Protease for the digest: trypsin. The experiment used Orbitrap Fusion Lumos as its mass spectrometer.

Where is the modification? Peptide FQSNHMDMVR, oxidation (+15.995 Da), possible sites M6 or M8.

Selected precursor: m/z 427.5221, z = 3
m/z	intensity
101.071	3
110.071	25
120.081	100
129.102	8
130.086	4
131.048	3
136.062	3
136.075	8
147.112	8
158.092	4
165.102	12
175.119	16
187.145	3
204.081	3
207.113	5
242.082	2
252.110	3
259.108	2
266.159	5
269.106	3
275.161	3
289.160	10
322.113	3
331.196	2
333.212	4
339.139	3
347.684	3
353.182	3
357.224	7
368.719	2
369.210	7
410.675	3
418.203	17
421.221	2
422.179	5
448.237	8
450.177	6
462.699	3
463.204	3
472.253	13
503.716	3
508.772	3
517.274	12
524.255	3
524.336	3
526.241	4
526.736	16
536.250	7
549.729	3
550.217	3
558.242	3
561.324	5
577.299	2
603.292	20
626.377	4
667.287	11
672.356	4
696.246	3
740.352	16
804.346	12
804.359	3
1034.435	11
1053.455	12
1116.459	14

M8 bears the modification, and the peptide is FQSNHMDM[Oxidation]VR. The ions y3 at 421.221 and y4 at 536.250 fit M8 and not M6.

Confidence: 0.98
Interpreted peaks:
immonium Q: 101.071
immonium H: 110.071
immonium F: 120.081
y1-NH3: 158.092
y1: 175.119
b2-NH3: 259.108
internal-SNH: 339.139
y3-CH4SO: 357.224
y3: 421.221
y4-CH4SO: 472.253
y4: 536.250
y9-H2O 2+: 558.242
y5-CH4SO: 603.292
y5: 667.287
y6-CH4SO: 740.352
y6: 804.346
y9-NH3: 1116.459